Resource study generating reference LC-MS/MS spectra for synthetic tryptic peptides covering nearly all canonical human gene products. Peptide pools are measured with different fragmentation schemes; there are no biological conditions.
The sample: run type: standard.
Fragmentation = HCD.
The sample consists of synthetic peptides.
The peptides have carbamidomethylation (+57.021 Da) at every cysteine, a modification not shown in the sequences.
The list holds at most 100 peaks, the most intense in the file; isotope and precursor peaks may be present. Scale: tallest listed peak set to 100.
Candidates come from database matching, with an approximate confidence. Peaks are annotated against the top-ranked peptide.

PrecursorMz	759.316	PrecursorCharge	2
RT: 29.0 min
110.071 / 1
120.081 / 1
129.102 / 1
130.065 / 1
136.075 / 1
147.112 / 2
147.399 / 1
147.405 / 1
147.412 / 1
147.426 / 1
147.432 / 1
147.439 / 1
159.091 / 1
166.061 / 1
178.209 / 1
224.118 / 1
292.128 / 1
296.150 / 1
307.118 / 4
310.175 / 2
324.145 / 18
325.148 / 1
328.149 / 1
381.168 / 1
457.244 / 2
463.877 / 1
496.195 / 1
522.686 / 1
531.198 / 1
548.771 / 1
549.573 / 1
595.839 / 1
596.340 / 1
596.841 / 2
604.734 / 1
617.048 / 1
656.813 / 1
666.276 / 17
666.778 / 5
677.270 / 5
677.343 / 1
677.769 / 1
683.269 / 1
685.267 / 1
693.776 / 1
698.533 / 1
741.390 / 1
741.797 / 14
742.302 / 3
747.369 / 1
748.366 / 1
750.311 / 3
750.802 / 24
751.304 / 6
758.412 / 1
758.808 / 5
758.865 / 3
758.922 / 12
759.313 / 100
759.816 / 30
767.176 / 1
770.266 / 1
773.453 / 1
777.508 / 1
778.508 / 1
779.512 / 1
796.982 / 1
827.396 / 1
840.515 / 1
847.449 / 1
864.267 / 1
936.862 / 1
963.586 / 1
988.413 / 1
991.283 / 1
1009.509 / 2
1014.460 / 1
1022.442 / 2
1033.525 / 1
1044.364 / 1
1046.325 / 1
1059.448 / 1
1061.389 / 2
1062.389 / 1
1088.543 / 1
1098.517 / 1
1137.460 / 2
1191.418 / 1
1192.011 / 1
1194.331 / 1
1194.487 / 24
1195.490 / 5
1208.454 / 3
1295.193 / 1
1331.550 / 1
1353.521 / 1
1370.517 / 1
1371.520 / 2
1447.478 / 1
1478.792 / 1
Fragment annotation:
- 147.112: y1
- 310.175: y2
- 457.244: y3
- 748.366: y5
- 1022.442: y7
- 1137.460: y8
- 1194.487: y9
- 1331.550: y10
- 666.276: y10^2
- 324.145: b2
- 381.168: b3
- 496.195: b4
- 770.266: b6
- 1061.389: b8
- 531.198: b8^2
- 1208.454: b9
- 604.734: b9^2
- 1371.520: b10
- 129.102: y1-H2O
- 1044.364: b8-NH3
- 522.686: b8-NH3^2
- 1191.418: b9-NH3
- 1353.521: b10-H2O
- 296.150: a2
- 750.311: precursor-H2O^2
- 750.802: precursor-NH3^2
- 759.313: precursor^2
- 292.128: internal YQ
- 110.071: imm H
- 120.081: imm F
- 136.075: imm Y
- 159.091: imm W
- 325.148: b2+i
- 666.778: y10^2+i
- 751.304: precursor-NH3^2+i
- 759.816: precursor^2+i
- 1062.389: b8+i
- 1195.490: y9+i
Top candidate: WHGDNCYQFYK
P(correct): 0.99
Runners-up: none
Modifications: only the fixed ones
Molecular formula: C70H88N18O19S
Theoretical neutral mass: 1516.6194 Da
Intensity explained: 76%
Order not shown by the fragments: N5-C6, Y7-Q8